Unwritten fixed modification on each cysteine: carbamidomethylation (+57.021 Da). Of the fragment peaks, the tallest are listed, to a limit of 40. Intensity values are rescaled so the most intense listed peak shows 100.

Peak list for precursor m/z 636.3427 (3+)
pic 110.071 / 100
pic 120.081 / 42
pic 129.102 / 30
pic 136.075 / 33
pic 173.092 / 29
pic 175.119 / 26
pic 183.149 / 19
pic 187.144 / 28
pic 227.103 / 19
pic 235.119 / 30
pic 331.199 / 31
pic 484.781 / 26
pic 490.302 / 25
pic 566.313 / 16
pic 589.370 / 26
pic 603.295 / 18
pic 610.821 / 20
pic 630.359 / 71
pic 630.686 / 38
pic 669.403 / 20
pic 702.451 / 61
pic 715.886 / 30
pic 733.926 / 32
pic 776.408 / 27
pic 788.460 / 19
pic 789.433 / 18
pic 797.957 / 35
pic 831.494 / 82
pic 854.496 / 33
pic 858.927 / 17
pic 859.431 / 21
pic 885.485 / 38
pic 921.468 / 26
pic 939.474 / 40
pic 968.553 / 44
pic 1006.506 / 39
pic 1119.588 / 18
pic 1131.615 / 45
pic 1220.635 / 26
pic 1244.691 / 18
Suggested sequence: HPEWLIYHELVLTTR
Certainty: confident
Monoisotopic mass: 1906.0101 Da
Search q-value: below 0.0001
Protein match: RNA helicase (TGME49_312280, A0A125YKC6)
Observed mass: 1906.006 Da
Assignments: immonium H (110.071); y7 (831.494); y6 (702.451); y9 (1131.615); y8 (968.553); b7 (939.474); y14^2 (885.485); immonium Y (136.075); b2 (235.119); b6 (776.408); y8^2 (484.781); y1 (175.119); b7-H2O (921.468); y5 (589.370); y4 (490.302); int PE (227.103); y10 (1244.691); b9^2 (603.295); y9^2 (566.313)

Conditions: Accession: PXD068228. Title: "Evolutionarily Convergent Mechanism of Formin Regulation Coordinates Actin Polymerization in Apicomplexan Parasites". The sample under study is from Toxoplasma gondii ME49. Conditions of this sample: strain: ME49; extract: in-gel tryptic digest. Cleaved with trypsin. Measurements were performed with Orbitrap Eclipse as the instrument.